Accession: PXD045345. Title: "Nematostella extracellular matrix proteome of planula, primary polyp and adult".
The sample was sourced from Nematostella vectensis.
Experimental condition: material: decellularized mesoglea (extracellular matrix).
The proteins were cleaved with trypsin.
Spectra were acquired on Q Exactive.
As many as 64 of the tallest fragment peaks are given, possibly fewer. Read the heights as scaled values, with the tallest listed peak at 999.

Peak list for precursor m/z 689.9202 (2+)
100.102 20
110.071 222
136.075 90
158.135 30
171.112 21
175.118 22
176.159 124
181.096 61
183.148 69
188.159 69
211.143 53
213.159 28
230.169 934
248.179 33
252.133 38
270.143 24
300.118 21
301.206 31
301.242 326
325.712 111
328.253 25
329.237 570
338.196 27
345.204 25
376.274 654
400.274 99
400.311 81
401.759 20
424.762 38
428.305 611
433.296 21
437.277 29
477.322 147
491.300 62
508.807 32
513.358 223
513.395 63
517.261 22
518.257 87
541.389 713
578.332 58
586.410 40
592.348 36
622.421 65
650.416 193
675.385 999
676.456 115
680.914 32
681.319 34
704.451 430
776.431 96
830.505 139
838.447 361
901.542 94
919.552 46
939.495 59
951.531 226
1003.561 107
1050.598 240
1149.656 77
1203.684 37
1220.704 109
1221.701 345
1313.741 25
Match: (tmt)-VVLYPSDK(tmt)
Assignment confidence: 99%
Modifications: a TMT 6/10/11-plex tag on the N-terminus and a TMT 6/10/11-plex tag on K8
Molecular formula: C59[13C]8H109N11[15N]2O17
Monoisotopic mass: 1377.8273 Da
Observed mass: 1377.826 Da
Ions assigned: 376.274: y(1), 491.300: y(2), 578.332: y(3), 675.385: y(4), 338.196: y(4) 2+, 838.447: y(5), 951.531: y(6), 1050.598: y(7), 329.237: b(1), 428.305: b(2), 541.389: b(3), 704.451: b(4), 1003.561: b(7), 301.242: a(1), 400.311: a(2), 513.395: a(3), 676.456: a(4), 680.914: parent-H2O 2+, 213.159: int. VL, 300.118: int. PSD, 136.075: imm Y, 230.169: whole tag